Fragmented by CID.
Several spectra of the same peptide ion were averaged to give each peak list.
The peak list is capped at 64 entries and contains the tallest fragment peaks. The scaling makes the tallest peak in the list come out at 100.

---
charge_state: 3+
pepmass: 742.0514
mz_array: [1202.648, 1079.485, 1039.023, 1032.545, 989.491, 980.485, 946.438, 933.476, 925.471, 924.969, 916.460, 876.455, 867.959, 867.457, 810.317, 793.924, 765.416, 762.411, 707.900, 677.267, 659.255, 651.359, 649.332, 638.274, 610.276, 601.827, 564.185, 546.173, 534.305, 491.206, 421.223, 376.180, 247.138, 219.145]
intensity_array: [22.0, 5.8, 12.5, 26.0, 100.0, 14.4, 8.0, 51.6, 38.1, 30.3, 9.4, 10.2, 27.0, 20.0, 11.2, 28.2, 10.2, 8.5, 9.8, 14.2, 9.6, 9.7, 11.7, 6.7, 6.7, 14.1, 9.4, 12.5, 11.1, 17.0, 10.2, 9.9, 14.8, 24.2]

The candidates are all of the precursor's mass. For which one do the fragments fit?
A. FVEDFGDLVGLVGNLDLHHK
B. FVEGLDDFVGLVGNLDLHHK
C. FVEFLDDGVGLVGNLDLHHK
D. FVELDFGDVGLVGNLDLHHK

Final answer: A, FVEDFGDLVGLVGNLDLHHK. The b and y ion matches total 23 for A, 16 for B, 16 for C and 16 for D.

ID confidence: confident, 99%
Fragment assignments:
  421.22 y3 +HHK
  534.31 y4 +L
  649.33 y5 +D
  762.41 y6 +L
  876.46 y7 +N
  933.48 y8 +G
  1032.55 y9 +V
  1202.65 y11 +GL
  601.83 y11++
  651.36 y12++ +V
  707.90 y13++ +L
  765.42 y14++ +D
  793.92 y15++ +G
  867.46 y16++ +F
  924.97 y17++ +D
  989.49 y18++ +E
  1039.02 y19++ +V
  247.14 b2 +FV
  376.18 b3 +E
  491.21 b4 +D
  638.27 b5 +F
  810.32 b7 +GD
  1079.49 b10 +LVG
  980.49 y18-H2O++
  219.15 a2
  610.28 a5
  867.96 y16++ 13C
  925.47 y17++ 13C